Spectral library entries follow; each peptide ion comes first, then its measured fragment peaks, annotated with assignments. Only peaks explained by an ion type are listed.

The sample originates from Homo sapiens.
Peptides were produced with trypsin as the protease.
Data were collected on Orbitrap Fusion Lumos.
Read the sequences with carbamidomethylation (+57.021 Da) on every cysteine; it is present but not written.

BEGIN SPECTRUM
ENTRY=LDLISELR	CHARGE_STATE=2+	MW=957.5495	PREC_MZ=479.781
Ion m/z | rel_int [%] | ion
175.1186 | 100 | y1
201.1226 | 68 | a2
229.1182 | 35 | b2
288.2013 | 37 | y2
342.2048 | 29 | b3
504.2760 | 84 | y4
617.3617 | 68 | y5
730.4444 | 81 | y6
845.4709 | 71 | y7
END SPECTRUM
Confidence: almost certain, 99%

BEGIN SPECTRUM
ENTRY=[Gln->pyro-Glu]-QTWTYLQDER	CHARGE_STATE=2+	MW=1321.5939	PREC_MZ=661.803
Ion m/z | rel_int [%] | ion
136.0751 | 21 | imm(Y)
159.0912 | 80 | imm(W)
175.1184 | 35 | y1
185.0914 | 7 | a2
213.0871 | 9 | b2
260.1384 | 10 | internal TW-CO
288.1341 | 11 | internal TW
304.1610 | 68 | y2
381.1571 | 16 | b3-H2O
419.1879 | 27 | y3
482.2038 | 70 | b4-H2O
500.2141 | 26 | b4
529.2381 | 12 | y4-H2O
530.2219 | 13 | y4-NH3
547.2469 | 60 | y4
823.3939 | 100 | y6
924.4407 | 43 | y7
END SPECTRUM
Confidence: almost certain, 99%

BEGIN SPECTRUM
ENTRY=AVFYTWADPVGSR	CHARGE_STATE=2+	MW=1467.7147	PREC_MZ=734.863
Ion m/z | rel_int [%] | ion
129.1014 | 4 | internal VG-CO
136.0751 | 17 | imm(Y)
143.1172 | 22 | a2
157.0962 | 2 | internal VG
158.0930 | 3 | y1-NH3
159.0906 | 4 | imm(W)
171.1124 | 20 | b2
175.1184 | 13 | y1
283.1431 | 20 | internal FY-CO
288.1310 | 5 | internal TW
311.1385 | 7 | internal FY
318.1812 | 21 | b3
319.1748 | 7 | y3
394.1762 | 7 | internal FYT-H2O
412.1847 | 6 | internal FYT
498.2695 | 3 | y5-NH3
515.2936 | 100 | y5
613.2974 | 4 | y6-NH3
630.3222 | 17 | y6
701.3563 | 31 | y7
887.4351 | 43 | y8
988.4826 | 57 | y9
1151.5449 | 27 | y10
1298.6108 | 12 | y11
END SPECTRUM
Confidence: almost certain, 99%